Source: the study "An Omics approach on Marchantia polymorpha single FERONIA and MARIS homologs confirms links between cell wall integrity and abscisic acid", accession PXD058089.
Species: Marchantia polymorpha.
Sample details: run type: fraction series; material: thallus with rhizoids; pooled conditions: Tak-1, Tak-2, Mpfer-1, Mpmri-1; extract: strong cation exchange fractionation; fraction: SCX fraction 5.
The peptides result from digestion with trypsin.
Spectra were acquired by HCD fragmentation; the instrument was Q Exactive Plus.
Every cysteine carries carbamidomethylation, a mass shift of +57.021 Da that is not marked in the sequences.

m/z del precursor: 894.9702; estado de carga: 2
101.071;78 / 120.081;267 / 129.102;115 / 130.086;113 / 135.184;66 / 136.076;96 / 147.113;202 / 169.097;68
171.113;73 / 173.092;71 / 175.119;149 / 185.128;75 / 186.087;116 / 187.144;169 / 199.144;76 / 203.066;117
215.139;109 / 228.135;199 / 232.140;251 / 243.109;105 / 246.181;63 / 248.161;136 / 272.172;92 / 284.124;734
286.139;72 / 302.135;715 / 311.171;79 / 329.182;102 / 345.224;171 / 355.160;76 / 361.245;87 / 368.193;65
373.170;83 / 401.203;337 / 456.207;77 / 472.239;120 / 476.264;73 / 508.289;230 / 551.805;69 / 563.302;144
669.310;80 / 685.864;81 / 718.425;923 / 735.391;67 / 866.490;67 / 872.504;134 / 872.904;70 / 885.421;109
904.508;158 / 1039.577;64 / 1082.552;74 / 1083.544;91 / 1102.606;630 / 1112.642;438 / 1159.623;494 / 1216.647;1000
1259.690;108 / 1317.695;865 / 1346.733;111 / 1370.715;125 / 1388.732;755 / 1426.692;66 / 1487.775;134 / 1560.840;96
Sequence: DSVVATGGPTWPIYLGR
Estimated confidence: 99%
Close rivals: none found
Chemical formula: C82H125N21O24; Monoisotopic mass: 1787.9206 Da; Error: +2.9 ppm; Bond coverage: 13 of 16; Protein's organism: Marchantia polymorpha
What each peak is: 1216.647 y11+, 718.425 y6+, 1317.695 y12+, 1388.732 y13+, 284.124 b3-H2O+, 302.135 b3+, 1102.606 y9+, 1159.623 y10+, 401.203 b4+, 232.140 y2+, 508.289 y4+, 345.224 y3+, 904.508 y7+, 175.119 y1+, 1370.715 y13-H2O+, 472.239 b5+, 203.066 b2+, 329.182 internal-VATG, 136.076 Imm-Y, 685.864 y13-H2O++, 199.144 internal-VV, 171.113 internal-VA, 173.092 internal-AT, 551.805 y9++, 735.391 y14-H2O++, 1426.692 b14-H2O+